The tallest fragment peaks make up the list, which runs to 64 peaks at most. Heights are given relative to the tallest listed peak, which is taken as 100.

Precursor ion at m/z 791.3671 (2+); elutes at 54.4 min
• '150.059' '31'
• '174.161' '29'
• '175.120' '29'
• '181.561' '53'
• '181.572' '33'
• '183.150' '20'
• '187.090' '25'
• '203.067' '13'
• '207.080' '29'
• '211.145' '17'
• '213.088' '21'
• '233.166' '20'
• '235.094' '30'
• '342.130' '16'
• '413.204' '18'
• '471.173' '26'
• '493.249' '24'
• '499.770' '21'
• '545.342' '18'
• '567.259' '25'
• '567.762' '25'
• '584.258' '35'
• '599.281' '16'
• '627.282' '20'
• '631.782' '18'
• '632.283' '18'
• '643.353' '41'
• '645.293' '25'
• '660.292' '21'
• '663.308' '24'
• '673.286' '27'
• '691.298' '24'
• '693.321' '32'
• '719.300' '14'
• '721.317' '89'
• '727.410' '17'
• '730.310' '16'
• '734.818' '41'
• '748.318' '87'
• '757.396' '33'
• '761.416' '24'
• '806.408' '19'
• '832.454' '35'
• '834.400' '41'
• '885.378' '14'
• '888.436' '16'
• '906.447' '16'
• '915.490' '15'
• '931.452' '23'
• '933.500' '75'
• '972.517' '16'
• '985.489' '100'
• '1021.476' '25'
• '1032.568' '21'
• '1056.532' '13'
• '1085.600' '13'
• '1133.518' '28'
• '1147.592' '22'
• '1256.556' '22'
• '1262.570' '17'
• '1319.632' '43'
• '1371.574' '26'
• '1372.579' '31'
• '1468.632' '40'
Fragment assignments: 150.06: y1, 183.15: a2, 207.08: y2, 211.15: b2, 342.13: int. PDE, 413.20: int. PLSD, 471.17: int. PDEE, 584.26: b5, 721.32: int. PDEELH, 730.31: y7-H2O, 734.82: y13(2+), 748.32: y7, 806.41: a7, 834.40: b7, 885.38: y8, 931.45: b8, 1256.56: y11, 1371.57: y12, 1372.58: y12 M+1, 1468.63: y13
Peptide: IPDEELHPLSDEGM, 90%
Modifications: none
Error: +10.6 ppm
Bond coverage: 9 of 13
Source protein: Diacylglycerol pyrophosphate phosphatase 1 (DPP1, Q05521)

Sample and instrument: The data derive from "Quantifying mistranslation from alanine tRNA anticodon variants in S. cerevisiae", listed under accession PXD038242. The sample originates from Saccharomyces cerevisiae. The sample: material: cells; medium: medium lacking leucine and uracil. Digestion: trypsin. Tandem mass spectra were obtained on Orbitrap Eclipse by means of HCD fragmentation.